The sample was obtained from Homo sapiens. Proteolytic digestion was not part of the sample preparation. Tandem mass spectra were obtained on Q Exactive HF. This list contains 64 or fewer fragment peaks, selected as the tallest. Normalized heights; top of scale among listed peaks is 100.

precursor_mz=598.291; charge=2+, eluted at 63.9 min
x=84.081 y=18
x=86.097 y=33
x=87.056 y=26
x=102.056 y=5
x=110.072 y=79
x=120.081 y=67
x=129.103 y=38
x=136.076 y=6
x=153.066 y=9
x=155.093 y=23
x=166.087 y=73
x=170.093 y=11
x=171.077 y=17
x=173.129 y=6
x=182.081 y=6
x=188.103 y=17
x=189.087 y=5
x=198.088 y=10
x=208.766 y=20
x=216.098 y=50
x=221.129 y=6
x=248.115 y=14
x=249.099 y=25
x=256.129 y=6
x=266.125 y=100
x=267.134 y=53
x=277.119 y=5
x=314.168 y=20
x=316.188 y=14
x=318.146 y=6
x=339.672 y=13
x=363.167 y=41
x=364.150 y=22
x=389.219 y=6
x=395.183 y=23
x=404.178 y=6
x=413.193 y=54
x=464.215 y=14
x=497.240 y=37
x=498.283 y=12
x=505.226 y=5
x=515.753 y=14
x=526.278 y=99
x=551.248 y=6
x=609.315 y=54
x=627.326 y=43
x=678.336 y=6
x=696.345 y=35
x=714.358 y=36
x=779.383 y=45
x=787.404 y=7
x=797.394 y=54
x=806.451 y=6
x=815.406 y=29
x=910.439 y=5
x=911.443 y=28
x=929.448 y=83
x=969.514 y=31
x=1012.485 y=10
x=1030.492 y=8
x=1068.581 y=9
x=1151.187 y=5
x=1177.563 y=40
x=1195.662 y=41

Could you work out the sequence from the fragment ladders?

The uncharged mass of the precursor at m/z 598.291 (2+) is 1194.567 Da.

Starting from a proton (1.007), the b series reads from the N-terminus:
b2 266.125: +265.118 = a gap, perhaps H + Q
b3 413.193: +147.068 = F
b4 526.278: +113.085 = L/I
b5 627.326: +101.048 = T
b6 714.358: +87.032 = S
b7 815.406: +101.048 = T
b8 929.448: +114.042 = N
b9 1030.492: +101.044 = T
Last b ion to MH+ minus water: 147.07 = F

Partial sequence: [265.118]FLTSTNTF. Any L could be I.

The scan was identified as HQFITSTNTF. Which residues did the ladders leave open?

The gap of 265.118 is HQ, calculated 265.117.
Its calculated mass is 1194.567 Da, and the precursor gives 1194.567.

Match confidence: 99%
Assigned peaks: 166.087 [y1 +F], 267.134 [y2 +T], 266.125 [b2 +HQ], 413.193 [b3 +F], 526.278 [b4 +I], 627.326 [b5 +T], 314.168 [b5++], 714.358 [b6 +S], 815.406 [b7 +T], 929.448 [b8 +N], 1030.492 [b9 +T], 515.753 [b9++], 363.167 [y3-H2O], 364.150 [y3-NH3], 464.215 [y4-H2O], 551.248 [y5-H2O], 248.115 [b2-H2O], 249.099 [b2-NH3], 395.183 [b3-H2O], 609.315 [b5-H2O], 696.345 [b6-H2O], 797.394 [b7-H2O], 911.443 [b8-H2O], 1012.485 [b9-H2O], 498.283 [a4], 171.077 [int(TS-H2O)], 188.103 [int(TN-CO)], 189.087 [int(TS)], 198.088 [int(TN-H2O)], 216.098 [int(TN)], 389.219 [int(QFI)], 404.178 [int(TSTN)], 86.097 [imm. L/I], 87.056 [imm. N], 110.072 [imm. H], 120.081 [imm. F]